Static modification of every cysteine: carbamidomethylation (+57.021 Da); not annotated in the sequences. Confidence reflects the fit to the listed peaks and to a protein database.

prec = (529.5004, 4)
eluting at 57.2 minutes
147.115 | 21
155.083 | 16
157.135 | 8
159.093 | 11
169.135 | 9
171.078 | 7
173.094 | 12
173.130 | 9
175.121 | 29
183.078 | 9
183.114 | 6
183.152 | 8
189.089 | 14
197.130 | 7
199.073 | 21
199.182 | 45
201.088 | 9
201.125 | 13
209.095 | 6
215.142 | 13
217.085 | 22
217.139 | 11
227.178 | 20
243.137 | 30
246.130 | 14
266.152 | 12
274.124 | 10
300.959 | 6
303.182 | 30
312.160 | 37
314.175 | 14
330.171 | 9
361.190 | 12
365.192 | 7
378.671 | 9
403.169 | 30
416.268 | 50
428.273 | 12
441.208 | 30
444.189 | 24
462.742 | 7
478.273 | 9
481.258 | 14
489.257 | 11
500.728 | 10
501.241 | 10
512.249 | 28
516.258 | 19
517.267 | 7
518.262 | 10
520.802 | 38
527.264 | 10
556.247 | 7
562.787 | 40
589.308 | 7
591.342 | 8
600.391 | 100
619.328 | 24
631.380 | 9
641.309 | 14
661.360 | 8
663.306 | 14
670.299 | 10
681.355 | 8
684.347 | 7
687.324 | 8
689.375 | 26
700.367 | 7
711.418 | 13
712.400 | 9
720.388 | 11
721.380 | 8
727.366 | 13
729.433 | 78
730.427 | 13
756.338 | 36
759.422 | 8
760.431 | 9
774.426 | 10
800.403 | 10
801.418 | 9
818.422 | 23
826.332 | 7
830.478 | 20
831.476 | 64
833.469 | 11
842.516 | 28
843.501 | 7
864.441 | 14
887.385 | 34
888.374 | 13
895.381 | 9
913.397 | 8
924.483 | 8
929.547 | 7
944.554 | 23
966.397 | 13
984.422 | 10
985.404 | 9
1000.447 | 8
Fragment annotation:
| m/z | ion |
|---|---|
| 173.094 | a2 |
| 175.121 | y1 |
| 183.078 | b2-H2O |
| 201.088 | b2 |
| 378.671 | y6(2+) |
| 444.189 | y7(2+) |
| 500.728 | y8(2+) |
| 512.249 | y4 |
| 641.309 | y5 |
| 756.338 | y6 |
| 826.332 | b7-H2O |
| 887.385 | y7 |
| 984.422 | b9-H2O |
| 1000.447 | y8 |
Proposed peptide: EADLDHYSAIIMDEAHER (prob. 90%)
Formula: C89H135N25O33S | Theoretical neutral mass: 2113.9375 Da | Explained intensity: 14% | From protein: Pre-mRNA-splicing factor ATP-dependent RNA helicase PRP16 (DHX38, Q92620) | Protein positions: 640-657 | Measured neutral mass: 2113.972 Da

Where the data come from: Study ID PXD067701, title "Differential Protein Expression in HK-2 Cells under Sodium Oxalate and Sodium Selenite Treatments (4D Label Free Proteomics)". The sample material stems from Homo sapiens. Sample details: strain: HK-2; material: cells. Peptides were generated by digestion with trypsin. The spectra come from Q Exactive, and fragmentation was by HCD.